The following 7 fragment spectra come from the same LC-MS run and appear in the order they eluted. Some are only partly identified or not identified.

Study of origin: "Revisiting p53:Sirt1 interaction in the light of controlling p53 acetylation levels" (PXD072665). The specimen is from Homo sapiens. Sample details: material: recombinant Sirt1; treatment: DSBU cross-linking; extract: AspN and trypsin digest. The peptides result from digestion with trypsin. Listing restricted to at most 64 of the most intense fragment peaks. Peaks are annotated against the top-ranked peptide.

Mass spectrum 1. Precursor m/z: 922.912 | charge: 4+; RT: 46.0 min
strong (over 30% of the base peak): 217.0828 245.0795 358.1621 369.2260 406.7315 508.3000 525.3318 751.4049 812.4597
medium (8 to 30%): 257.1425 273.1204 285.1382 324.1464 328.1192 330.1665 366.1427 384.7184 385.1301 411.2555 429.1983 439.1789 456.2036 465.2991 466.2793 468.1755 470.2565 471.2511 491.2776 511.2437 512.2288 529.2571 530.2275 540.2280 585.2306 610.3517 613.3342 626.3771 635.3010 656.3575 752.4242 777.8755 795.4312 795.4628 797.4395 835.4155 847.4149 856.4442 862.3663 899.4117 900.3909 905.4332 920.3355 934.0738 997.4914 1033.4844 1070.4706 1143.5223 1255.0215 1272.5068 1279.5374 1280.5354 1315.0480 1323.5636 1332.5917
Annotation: 217.08: a2, 245.08: b2, 257.14: FH-CO internal, 273.12: TNG internal, 285.14: FH internal, 330.17: a3, 358.16: b3, 385.13: HSC[Carbamidomethyl] internal, 406.73: y6 2+, 411.26: y3-NH3, 456.20: NGFH internal, 471.25: b4, 508.30: y4-NH3, 525.33: y4, 530.23: EEDR internal, 626.38: y5, 777.88: y14 2+, 795.43: y6-NH3, 812.46: y6, 847.41: y15-NH3 2+, 997.49: y8-NH3, 1033.48: y18-H2O 2+, 1143.52: y20 2+, 1279.54: y22-NH3 2+
Peptide candidates:
#1 DEIITNGFHSC[Carbamidomethyl]ESDEEDRASHASSSDWTPRPR | 90%
Formula: C151H226N48O59S | Monoisotopic mass: 3687.5880 Da | Explained intensity: 49% | Source protein: NAD-dependent protein deacetylase sirtuin-1 (SIRT1, Q96EB6) | Taxon: Homo sapiens | Specificity: one end was not made by the enzyme

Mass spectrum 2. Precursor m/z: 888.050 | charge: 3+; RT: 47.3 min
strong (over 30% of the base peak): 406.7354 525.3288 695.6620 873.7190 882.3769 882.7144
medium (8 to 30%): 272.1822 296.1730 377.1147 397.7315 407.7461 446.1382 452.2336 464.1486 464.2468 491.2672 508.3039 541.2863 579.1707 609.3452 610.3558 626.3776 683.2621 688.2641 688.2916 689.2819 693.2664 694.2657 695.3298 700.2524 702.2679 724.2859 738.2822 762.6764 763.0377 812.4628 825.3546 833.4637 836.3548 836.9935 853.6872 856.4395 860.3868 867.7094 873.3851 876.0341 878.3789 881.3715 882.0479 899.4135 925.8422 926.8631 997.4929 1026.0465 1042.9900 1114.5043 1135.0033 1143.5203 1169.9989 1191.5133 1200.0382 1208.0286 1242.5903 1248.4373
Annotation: 377.11: b3, 397.73: y6-H2O 2+, 406.74: y6 2+, 446.14: b4-H2O, 464.15: b4, 464.25: y7 2+, 508.30: y4-NH3, 525.33: y4, 579.17: b5, 609.35: y5-NH3, 626.38: y5, 693.27: b12-H2O 2+, 702.27: b12 2+, 762.68: y20 3+, 812.46: y6, 882.05: parent-H2O 3+, 882.38: parent-NH3 3+, 882.71: parent-NH3 3+ M+1, 925.84: b17 2+, 997.49: y8-NH3, 1135.00: y20-NH3 2+, 1143.52: y20 2+, 1208.03: y21 2+, 1242.59: y11-NH3, 1248.44: b11-H2O
Peptide candidates:
#1 SC[Carbamidomethyl]ESDEEDRASHASSSDWTPRPR | 90%
Formula: C105H160N36O44S | Monoisotopic mass: 2661.1110 Da | Explained intensity: 50% | Source protein: NAD-dependent protein deacetylase sirtuin-1 (SIRT1, Q96EB6) | Taxon: Homo sapiens | Specificity: one end was not made by the enzyme

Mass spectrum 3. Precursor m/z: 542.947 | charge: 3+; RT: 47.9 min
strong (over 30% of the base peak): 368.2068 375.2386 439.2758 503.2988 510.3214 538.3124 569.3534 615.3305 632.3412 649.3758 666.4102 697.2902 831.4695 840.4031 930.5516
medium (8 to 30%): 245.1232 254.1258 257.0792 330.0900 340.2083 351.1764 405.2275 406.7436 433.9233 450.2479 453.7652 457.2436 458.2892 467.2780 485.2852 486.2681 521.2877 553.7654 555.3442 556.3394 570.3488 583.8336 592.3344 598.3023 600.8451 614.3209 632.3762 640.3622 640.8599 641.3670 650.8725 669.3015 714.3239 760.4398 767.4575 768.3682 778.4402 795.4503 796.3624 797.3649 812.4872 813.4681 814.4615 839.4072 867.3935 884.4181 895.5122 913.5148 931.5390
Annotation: 245.12: y2-NH3, 330.09: b2, 368.21: PNR internal, 375.24: y3, 457.24: AKEQ internal, 467.28: PNRV internal, 485.29: y4-H2O, 486.27: y4-NH3, 503.30: y4, 538.31: PNRVA internal, 553.77: b9-H2O 2+, 592.33: y10-NH3 2+, 600.85: y10 2+, 614.32: y5-H2O, 632.34: y5, 640.36: y11-H2O 2+, 640.86: y11-NH3 2+, 641.37: y11-NH3 2+ M+1, 649.38: y11 2+, 666.41: PNRVAK internal, 669.30: a5, 697.29: b5, 760.44: y6, 768.37: a6, 796.36: b6, 813.47: y7-H2O, 814.46: y7-NH3, 831.47: y7, 839.41: a7, 867.39: b7, 913.51: y8-NH3, 930.55: y8
Peptide candidates:
#1 C[Pyro-carbamidomethyl]WPNRVAKEQISR | 75%
#2 anything else | 25%

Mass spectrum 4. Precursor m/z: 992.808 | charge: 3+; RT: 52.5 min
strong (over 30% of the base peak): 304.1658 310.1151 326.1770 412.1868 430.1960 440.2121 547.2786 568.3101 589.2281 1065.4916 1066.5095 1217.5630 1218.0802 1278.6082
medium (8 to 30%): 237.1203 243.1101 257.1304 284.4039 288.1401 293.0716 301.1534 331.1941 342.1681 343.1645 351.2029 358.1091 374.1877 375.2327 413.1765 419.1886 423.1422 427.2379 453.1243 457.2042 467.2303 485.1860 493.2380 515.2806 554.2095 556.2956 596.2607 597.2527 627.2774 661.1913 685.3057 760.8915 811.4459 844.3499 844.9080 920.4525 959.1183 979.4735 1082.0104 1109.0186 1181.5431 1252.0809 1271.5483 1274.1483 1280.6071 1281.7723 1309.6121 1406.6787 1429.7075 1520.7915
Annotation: 304.17: y2, 343.16: b3, 412.19: b4-H2O, 413.18: b4-NH3, 419.19: y3, 430.20: b4, 547.28: y4, 568.31: PDLKN internal, 979.47: y18-NH3 2+, 1065.49: y10, 1109.02: y20-NH3 2+, 1217.56: y22 2+, 1278.61: y12, 1406.68: y13
Peptide candidates:
#1 NVESIAEQMENPDLKNVGSSTGEKN[Deamidated]ER | 90%
Formula: C120H198N36O50S | Monoisotopic mass: 2975.3778 Da | Explained intensity: 34% | Source protein: NAD-dependent protein deacetylase sirtuin-1 (SIRT1, Q96EB6) | Taxon: Homo sapiens

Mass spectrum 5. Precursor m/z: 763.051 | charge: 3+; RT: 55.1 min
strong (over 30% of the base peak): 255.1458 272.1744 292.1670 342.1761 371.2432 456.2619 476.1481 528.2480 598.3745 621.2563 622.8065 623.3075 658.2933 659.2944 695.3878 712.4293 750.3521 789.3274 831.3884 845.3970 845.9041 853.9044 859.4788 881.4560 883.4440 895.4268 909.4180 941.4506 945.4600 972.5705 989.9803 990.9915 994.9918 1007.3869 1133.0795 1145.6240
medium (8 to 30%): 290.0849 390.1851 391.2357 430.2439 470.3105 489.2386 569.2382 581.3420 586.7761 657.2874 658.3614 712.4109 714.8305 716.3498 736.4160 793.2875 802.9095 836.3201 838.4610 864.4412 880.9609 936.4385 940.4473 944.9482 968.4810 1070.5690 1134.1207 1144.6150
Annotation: 255.15: y2-NH3, 272.17: y2, 292.17: b2, 342.18: NQV internal, 371.24: y3, 391.24: b3, 430.24: y7 2+, 456.26: EAVR internal, 470.31: y4, 528.25: b4, 581.34: y5-NH3, 598.37: y5, 658.29: b11 2+, 695.39: y6-NH3, 712.41: y6, 714.83: b12 2+, 845.40: b14 2+, 845.90: b14 2+ M+1, 859.48: y7, 909.42: b15 2+, 940.45: y16-NH3 2+, 972.57: y8, 989.98: y17-NH3 2+, 1070.57: y9-NH3, 1144.62: y10, 1145.62: y10 M+1
Peptide candidates:
#1 YKVDC[Carbamidomethyl]EAVRGDIFNQVVPR and a sodium ion in place of a proton (+21.982 Da), position not fixed by the fragments | 90%
Source protein: NAD-dependent protein deacetylase sirtuin-1 (SIRT1, Q96EB6) | Taxon: Homo sapiens

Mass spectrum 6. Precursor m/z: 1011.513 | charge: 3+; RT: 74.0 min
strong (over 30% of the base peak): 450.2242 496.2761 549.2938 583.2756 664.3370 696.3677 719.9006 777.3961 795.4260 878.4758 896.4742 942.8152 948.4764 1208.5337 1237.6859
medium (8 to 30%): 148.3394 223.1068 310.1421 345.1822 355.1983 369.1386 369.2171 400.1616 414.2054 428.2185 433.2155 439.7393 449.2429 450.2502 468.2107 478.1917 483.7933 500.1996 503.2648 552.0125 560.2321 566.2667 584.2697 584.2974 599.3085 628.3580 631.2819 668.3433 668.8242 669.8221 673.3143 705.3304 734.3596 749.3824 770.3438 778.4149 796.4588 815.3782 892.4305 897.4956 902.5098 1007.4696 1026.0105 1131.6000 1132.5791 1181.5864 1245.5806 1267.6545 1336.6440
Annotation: 345.18: y3-H2O, 450.22: y4, 549.29: y5, 668.82: y12 2+, 777.40: y7, 892.43: y8, 1007.47: y9, 1208.53: y11, 1267.65: y24 2+, 1336.64: y12
Peptide candidates:
#1 TSPPDSSVIVTLLDQAAKSNDDLDVSESK via the M+1 peak | 90%
Formula: C127H211N33O52 | Monoisotopic mass: 3030.4881 Da | Explained intensity: 19% | Source protein: NAD-dependent protein deacetylase sirtuin-1 (SIRT1, Q96EB6) | Taxon: Homo sapiens

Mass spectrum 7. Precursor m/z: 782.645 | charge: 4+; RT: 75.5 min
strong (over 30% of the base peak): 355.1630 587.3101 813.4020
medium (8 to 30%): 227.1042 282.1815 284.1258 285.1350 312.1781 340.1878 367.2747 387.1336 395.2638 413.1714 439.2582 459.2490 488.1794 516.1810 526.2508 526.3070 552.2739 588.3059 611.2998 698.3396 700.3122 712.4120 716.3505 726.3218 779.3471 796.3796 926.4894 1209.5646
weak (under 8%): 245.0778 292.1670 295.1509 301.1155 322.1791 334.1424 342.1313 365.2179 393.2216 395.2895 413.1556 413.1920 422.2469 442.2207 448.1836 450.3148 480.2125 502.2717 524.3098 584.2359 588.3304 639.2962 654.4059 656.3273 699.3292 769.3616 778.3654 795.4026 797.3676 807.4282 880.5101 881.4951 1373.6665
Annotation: 282.18: PLA internal, 284.13: PAD internal, 295.15: y2-NH3, 301.12: GEN internal, 312.18: y2, 322.18: EPL-H2O internal, 334.14: FGE internal, 340.19: EPL internal, 342.13: DEP internal, 355.16: PEQ internal, 387.13: b4, 413.17: PADE internal, 413.19: QFH internal, 439.26: PEIV internal, 442.22: y3-NH3, 448.18: FGEN internal, 459.25: y3, 516.18: b5, 526.31: PLAIM internal, 587.31: y4, 639.30: PEQFH internal, 654.41: PLAIMK internal, 698.34: b13 2+, 699.33: y5-NH3, 716.35: y5, 726.32: b7, 769.36: a8, 779.35: b8-H2O, 795.40: y6-H2O, 796.38: y6-NH3, 797.37: b8, 813.40: y6, 926.49: y7, 1209.56: y10-NH3, 1373.67: y11
Peptide candidates:
#1 CPADEPLAIMKPEIVFFGENLPEQFHR | 90%
Formula: C143H215N35O40S2 | Monoisotopic mass: 3126.5307 Da | Explained intensity: 67% | Source protein: NAD-dependent protein deacetylase sirtuin-1 (SIRT1, Q96EB6) | Taxon: Homo sapiens